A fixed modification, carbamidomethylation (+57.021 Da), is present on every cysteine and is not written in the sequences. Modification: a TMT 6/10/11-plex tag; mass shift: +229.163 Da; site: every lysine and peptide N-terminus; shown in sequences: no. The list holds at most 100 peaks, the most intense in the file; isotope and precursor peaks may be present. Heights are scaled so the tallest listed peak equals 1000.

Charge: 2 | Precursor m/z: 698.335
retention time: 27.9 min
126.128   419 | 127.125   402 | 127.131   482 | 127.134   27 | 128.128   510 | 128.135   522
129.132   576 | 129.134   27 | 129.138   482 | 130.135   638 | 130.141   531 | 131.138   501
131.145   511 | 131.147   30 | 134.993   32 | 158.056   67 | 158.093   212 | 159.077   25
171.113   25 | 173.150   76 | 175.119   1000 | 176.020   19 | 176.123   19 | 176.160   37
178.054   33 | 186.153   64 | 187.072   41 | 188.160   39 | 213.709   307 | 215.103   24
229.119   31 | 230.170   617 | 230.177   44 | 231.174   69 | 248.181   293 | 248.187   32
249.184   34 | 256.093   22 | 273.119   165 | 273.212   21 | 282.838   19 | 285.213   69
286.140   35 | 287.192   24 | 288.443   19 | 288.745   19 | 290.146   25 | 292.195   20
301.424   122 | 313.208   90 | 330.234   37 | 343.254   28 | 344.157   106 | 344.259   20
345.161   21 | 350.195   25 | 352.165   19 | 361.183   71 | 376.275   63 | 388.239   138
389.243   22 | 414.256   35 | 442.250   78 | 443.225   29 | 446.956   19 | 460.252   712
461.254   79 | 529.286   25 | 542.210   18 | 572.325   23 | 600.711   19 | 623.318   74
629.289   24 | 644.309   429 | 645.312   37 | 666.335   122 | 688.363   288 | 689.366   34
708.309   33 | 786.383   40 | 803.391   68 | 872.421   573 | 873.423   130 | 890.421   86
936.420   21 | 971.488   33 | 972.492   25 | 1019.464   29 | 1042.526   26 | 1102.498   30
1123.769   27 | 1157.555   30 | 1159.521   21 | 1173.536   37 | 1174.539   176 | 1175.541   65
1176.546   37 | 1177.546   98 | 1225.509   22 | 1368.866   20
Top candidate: M[Oxidation]ESDLDVADR, very strong
Elemental formula: C53[13C]4H95N14[15N]O23S | Calculated monoisotopic mass: 1394.6550 Da | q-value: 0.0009 | Species: Mus musculus | Order not shown by the fragments: L5-D6
What each peak is: 126.128 reporter, 127.125 reporter, 127.131 reporter, 127.134 reporter, 128.128 reporter, 128.135 reporter, 129.132 reporter, 129.134 reporter, 129.138 reporter, 130.135 reporter, 130.141 reporter, 131.138 reporter, 131.145 reporter, 131.147 reporter, 158.093 y1-NH3, 159.077 int(AD-CO), 171.113 int(VA), 175.119 y1, 176.123 y1 13C, 187.072 int(AD), 215.103 int(DV), 229.119 int(DL), 230.170 cleaved tag, 231.174 cleaved tag 13C, 273.119 y2-NH3, 286.140 int(DVA), 290.146 y2, 344.157 y3-NH3, 345.161 y3-NH3 13C, 361.183 y3, 442.250 b2-CH4SO, 443.225 y4-NH3, 460.252 y4, 461.254 y4 13C, 529.286 b3-CH4SO, 644.309 b4-CH4SO, 645.312 b4-CH4SO 13C, 666.335 parent-CH4SO++, 688.363 y6, 689.366 y6 13C, 708.309 b4, 803.391 y7, 872.421 b6-CH4SO, 873.423 b6-CH4SO 13C, 890.421 y8, 936.420 b6, 971.488 b7-CH4SO, 972.492 b7-CH4SO 13C, 1019.464 y9, 1042.526 b8-CH4SO, 1157.555 b9-CH4SO

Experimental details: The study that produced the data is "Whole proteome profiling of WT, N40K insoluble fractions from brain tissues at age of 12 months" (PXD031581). Sample species: Mus musculus. Sample details: run type: fraction series; material: hippocampus; time: 12 months of age; extract: RIPA-insoluble fraction (8 M urea, 2% SDS); tmt mix: wild type and N40K transgenic; fraction: 15. Protein cleavage by trypsin. Spectra were recorded on Q Exactive HF using HCD fragmentation.